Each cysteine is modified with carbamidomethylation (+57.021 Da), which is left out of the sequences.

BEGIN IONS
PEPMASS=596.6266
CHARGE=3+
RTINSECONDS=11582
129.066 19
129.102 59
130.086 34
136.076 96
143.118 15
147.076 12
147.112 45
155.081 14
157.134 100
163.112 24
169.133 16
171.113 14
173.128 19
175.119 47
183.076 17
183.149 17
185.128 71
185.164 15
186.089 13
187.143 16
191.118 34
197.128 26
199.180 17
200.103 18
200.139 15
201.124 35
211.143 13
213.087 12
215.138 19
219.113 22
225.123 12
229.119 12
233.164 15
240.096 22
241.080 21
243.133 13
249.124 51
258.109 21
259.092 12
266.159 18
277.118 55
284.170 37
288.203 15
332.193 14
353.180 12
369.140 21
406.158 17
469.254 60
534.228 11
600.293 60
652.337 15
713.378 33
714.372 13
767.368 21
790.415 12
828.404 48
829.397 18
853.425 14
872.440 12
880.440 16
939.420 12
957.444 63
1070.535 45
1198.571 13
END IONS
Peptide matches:
- LAFEEQLEDLMGQHK (0.99)
Elemental formula: C78H122N20O26S; Calculated monoisotopic mass: 1786.8560 Da; Precursor mass error: +1.1 ppm; Share of listed intensity explained: 43%; Neutral mass: 1786.858 Da
Peak identities: 129.102 (y1-H2O); 130.086 (y1-NH3); 147.112 (y1); 157.134 (a2); 185.128 (b2); 266.159 (y2-H2O); 284.170 (y2); 332.193 (b3); 406.158 (int FEE); 469.254 (y4); 600.293 (y5); 713.378 (y6); 828.404 (y7); 939.420 (y8-H2O); 957.444 (y8); 1070.535 (y9); 1198.571 (y10)

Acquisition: Sample: Homo sapiens. The sample: material: cell line; strain: COV318. Cleaved with trypsin. Ion dissociation was performed by HCD.